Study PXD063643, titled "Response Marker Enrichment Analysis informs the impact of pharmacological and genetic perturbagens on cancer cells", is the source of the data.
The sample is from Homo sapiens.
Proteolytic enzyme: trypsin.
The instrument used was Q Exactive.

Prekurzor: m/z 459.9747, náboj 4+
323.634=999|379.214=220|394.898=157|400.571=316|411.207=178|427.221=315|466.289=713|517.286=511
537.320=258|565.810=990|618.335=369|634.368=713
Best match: ANS(ph)PEKPPEAGAAHKPR
Conf.: about even, 60%
Observed mass: 1835.870 Da
Labelled peaks:
323.634=999 = ?|379.214=220 = ?|394.898=157 = ?|400.571=316 = ?|411.207=178 = ?|427.221=315 = ?|466.289=713 = ?|517.286=511 = y10++
537.320=258 = y4|565.810=990 = y11++|618.335=369 = ?|634.368=713 = ?